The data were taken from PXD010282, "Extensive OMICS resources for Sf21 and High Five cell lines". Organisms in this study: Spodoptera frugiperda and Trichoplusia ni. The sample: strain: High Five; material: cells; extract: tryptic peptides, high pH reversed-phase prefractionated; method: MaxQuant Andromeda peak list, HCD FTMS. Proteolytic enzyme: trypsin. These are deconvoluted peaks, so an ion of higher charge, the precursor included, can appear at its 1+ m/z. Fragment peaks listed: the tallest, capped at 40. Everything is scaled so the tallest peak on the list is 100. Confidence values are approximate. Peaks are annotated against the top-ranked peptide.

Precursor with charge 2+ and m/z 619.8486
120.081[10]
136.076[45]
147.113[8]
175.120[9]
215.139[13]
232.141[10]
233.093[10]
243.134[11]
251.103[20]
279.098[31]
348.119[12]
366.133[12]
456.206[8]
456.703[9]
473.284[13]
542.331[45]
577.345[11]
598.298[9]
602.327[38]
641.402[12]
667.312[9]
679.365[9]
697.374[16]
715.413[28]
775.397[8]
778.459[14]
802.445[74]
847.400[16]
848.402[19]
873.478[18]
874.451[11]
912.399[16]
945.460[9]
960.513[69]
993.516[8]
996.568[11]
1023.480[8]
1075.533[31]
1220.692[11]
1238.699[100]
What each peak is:
| m/z | ion |
|---|---|
| 147.113 | y_1 |
| 542.331 | y_5 |
| 641.402 | y_6 |
| 778.459 | y_7 |
| 996.568 | y_9 |
| 243.134 | b_2 |
| 598.298 | b_5 |
| 697.374 | b_6 |
| 993.516 | b_9 |
| 679.365 | b_6-H2O |
| 215.139 | a_2 |
| 1238.699 | precursor |
| 120.081 | imm(F) |
Likeliest peptide: ELFAHVPAQVK
Reliability: 99%
Other candidates: -
Mods: none; Calculated mass: 1237.6819 Da; Error: +0.6 ppm; Protein: ubiquitinyl hydrolase 1 (LOC113492721, A0A7E5VD15); Protein positions: 1412-1422; Organism: Trichoplusia ni; Neutral mass: 1237.683 Da; Order not shown by the fragments: E1-L2, F3-A4, P7-Q9